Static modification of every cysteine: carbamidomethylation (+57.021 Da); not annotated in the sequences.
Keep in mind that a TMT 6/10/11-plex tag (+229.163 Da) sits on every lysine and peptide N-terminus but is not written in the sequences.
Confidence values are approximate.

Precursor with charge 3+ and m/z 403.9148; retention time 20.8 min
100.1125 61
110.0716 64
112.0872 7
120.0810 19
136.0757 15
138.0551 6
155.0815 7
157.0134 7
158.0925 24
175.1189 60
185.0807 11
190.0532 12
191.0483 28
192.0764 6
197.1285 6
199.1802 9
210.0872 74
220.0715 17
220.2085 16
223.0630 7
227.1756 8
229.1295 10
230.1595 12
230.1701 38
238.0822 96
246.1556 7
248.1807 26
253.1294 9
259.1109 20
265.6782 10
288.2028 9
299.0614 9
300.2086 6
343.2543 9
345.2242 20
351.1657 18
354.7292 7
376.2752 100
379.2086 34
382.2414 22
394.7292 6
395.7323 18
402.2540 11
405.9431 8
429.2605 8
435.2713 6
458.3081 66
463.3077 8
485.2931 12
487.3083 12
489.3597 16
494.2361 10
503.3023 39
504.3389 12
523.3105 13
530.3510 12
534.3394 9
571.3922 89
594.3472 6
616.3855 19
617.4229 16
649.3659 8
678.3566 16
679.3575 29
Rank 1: TATLAM(ox)K, firm
Modified residues: oxidation on M6
Calculated monoisotopic mass: 1208.7204 Da
Mass error: +1.8 ppm
Share of listed intensity explained: 18%
Bond coverage: 5 of 6
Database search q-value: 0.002
Observed mass: 1208.723 Da
Identified fragments: 230.1701: tag ion; 376.2752: y1; 402.2540: b2; 485.2931: b3-H2O; 503.3023: b3; 523.3105: y2; 530.3510: y3-CH4SO; 594.3472: y3; 616.3855: b4

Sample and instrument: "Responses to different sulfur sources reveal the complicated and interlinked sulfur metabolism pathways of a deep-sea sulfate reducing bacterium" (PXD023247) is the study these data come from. Origin (species): Oceanidesulfovibrio marinus. Recorded for this sample: run type: fraction series; strain: CS1; material: cells. For digestion, trypsin was used. Acquired on Q Exactive Plus with HCD.